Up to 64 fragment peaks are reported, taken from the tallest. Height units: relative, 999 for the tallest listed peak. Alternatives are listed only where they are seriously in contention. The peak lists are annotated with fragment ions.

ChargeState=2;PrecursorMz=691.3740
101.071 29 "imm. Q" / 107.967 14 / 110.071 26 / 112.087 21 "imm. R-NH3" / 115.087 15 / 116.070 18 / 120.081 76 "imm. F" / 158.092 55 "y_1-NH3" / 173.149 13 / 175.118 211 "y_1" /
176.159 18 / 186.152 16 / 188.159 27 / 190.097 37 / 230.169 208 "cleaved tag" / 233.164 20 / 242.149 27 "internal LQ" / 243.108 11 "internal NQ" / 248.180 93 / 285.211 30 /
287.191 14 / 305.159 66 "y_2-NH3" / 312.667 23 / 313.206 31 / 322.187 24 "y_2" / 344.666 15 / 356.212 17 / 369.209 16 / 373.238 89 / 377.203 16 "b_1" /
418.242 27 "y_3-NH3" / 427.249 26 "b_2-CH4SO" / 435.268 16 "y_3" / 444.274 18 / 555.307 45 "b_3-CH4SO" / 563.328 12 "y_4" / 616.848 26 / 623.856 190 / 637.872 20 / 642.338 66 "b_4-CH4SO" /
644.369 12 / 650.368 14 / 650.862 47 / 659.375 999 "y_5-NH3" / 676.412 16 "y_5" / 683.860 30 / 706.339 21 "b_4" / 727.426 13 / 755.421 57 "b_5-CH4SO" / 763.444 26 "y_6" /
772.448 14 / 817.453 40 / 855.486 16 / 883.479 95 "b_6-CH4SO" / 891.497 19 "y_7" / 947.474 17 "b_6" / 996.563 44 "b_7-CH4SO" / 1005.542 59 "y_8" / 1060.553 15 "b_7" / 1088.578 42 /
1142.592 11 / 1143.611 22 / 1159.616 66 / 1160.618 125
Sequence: (tmt)-M(ox)NQSLQLFR [99%]
Modified residues: a TMT 6/10/11-plex tag on the N-terminus and oxidation on M1
Molecular formula: C57[13C]4H101N16[15N]O17S
Calculated mass: 1380.7387 Da
Mass error: -3.8 ppm
Share of listed intensity explained: 65%
Cleavages seen: 8 of 8
Organism: Mus musculus
Precursor neutral mass: 1380.733 Da
Order taken from the database: none

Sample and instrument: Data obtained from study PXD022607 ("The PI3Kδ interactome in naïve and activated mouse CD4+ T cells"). Sample species: Mus musculus. Experimental condition: material: CD4+ T cell blasts; extract: streptavidin affinity purification; mixed: p110δ-AviTag vs control pull-down, unstimulated vs TCR-stimulated. The sample was digested using trypsin. The peptide ions were fragmented by HCD; the mass spectrometer was Q Exactive Plus.